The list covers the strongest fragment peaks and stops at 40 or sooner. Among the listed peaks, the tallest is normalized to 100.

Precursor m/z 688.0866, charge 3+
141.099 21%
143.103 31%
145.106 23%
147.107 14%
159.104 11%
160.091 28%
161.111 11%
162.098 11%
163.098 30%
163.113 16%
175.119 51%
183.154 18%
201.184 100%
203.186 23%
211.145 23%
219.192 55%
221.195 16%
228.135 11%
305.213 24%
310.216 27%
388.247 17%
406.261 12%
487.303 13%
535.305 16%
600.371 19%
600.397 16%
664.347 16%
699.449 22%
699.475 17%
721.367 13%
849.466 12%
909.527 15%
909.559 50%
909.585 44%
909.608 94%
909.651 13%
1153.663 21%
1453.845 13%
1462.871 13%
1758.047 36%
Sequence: [+304.2054]-TEEGK[+304.2054]PLVLNVVR (confidence 0.99)
Modified residues: an iTRAQ 8-plex tag on the N-terminus and an iTRAQ 8-plex tag on K5 | Elemental formula: C78[13C]14H160N24[15N]2O26 | Intensity explained: 24% | Bond coverage: 9 of 12 | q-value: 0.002 | From protein: Aspartate aminotransferase, cytoplasmic (Os01g0760600, P37833) | Protein positions: 43-55 | Order not fixed by the main ion series: P6-L7, N10-V12
Fragment matches: y1 175.119 | tag ion 305.213 | b1 406.261 | y4 487.303 | b2 535.305 | b3 664.347 | y6 699.449 | b4 721.367 | y8 909.585 | b5 1153.663 | b8 1462.871

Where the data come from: Species: Oryza sativa. Enzymatic digestion was performed using trypsin.